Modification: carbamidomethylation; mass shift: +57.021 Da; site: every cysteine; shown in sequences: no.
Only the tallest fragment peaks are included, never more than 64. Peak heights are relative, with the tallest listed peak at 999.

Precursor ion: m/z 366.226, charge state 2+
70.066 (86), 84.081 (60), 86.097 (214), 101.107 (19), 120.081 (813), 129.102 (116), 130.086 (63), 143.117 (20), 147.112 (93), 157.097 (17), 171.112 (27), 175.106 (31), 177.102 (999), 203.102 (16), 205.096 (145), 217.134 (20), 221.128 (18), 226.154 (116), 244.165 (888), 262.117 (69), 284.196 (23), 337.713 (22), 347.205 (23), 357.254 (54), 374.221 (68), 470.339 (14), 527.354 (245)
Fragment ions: 147.112 y1+ +K | 244.165 y2+ +P | 527.354 y5+ +GLI | 337.713 y6++ +F | 205.096 b2+ +GF | 262.117 b3+ +G | 129.102 y1-H2O+ | 130.086 y1-NH3+ | 226.154 y2-H2O+ | 177.102 a2+ | 143.117 internal GL-CO | 171.112 internal GL | 284.196 internal GLI | 70.066 immonium P | 84.081 immonium K-NH3 | 86.097 immonium L/I | 101.107 immonium K | 120.081 immonium F
Sequence: GFGLIPK
How sure: medium
Not ruled out: GFGILPK [very low]
The sequence fits with Ile and with Leu.

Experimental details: The material is from Nasonia vitripennis. The digest was prepared with trypsin. Acquired on Q Exactive HF.